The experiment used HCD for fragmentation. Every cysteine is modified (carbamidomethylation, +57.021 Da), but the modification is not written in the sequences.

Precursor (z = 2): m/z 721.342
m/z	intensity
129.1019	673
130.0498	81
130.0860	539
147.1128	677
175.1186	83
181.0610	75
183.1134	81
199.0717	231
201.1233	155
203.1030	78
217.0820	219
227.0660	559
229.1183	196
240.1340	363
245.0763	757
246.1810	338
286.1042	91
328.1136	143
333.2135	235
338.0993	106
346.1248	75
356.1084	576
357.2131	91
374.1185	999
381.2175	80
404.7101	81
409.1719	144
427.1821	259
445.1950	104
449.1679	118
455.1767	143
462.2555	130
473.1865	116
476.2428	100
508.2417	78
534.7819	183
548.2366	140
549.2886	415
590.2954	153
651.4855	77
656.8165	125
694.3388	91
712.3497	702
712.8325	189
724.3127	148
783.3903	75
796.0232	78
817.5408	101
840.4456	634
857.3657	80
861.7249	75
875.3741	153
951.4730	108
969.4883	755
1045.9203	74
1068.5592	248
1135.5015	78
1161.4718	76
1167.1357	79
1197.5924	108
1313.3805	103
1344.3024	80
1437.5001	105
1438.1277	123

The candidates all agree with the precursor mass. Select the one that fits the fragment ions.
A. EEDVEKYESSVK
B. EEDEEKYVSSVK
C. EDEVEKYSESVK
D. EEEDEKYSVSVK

Choose C, EDEVEKYSESVK. How many b and y ions does each candidate match? 12 for A, 7 for B, 15 for C and 4 for D.

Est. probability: 0.99
Assigned peaks: 129.1019 y1-H2O; 130.0860 y1-NH3; 147.1128 y1; 201.1233 EV-CO internal; 217.0820 a2; 227.0660 b2-H2O; 229.1183 EV internal; 245.0763 b2; 246.1810 y2; 333.2135 y3; 346.1248 a3; 356.1084 b3-H2O; 357.2131 VEK internal; 374.1185 b3; 445.1950 a4; 455.1767 b4-H2O; 462.2555 y4; 473.1865 b4; 476.2428 y8-H2O^2+; 508.2417 EKYS internal; 534.7819 y9^2+; 549.2886 y5; 590.2954 y10-H2O^2+; 656.8165 y11^2+; 694.3388 y6-H2O; 712.3497 y6; 840.4456 y7; 875.3741 b7-H2O; 951.4730 y8-H2O; 969.4883 y8; 1068.5592 y9; 1197.5924 y10